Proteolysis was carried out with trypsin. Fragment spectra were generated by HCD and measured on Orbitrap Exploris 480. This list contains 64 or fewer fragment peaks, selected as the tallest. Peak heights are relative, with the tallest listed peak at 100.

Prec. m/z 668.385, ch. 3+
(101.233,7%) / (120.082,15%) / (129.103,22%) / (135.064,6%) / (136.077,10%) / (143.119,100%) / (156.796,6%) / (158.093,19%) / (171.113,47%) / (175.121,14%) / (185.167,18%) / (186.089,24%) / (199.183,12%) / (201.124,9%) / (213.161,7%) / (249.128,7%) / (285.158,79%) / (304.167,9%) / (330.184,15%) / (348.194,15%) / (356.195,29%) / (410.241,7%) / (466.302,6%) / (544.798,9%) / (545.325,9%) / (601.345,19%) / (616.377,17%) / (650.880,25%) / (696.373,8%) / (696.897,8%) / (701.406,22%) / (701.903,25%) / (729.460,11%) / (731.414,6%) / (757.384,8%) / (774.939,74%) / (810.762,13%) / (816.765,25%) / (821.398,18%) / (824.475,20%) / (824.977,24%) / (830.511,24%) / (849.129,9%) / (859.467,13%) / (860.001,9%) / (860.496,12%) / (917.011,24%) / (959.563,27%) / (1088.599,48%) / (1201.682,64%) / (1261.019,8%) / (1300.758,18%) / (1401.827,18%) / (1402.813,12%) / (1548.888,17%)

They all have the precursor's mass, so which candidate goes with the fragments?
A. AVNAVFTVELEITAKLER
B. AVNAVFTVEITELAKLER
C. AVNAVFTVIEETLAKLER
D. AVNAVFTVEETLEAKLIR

Option C.

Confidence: 0.99
Assignments: immonium F at 120.08; a2 at 143.12; y1-NH3 at 158.09; b2 at 171.11; y1 at 175.12; internal VI-CO at 185.17; internal NA at 186.09; internal TV at 201.12; internal VI at 213.16; b3 at 285.16; y2 at 304.17; internal VFT-H2O at 330.18; internal VFT at 348.19; b4 at 356.20; y9²⁺ at 544.80; y10²⁺ at 601.35; y5 at 616.38; y11²⁺ at 650.88; y12²⁺ at 701.41; y12²⁺+i at 701.90; y6 at 729.46; y13²⁺ at 774.94; y14²⁺ at 824.48; y14²⁺+i at 824.98; y7 at 830.51; y15²⁺ at 860.00; y15²⁺+i at 860.50; y16²⁺ at 917.01; y8 at 959.56; y9 at 1088.60; y10 at 1201.68; y11 at 1300.76; y12 at 1401.83; y13 at 1548.89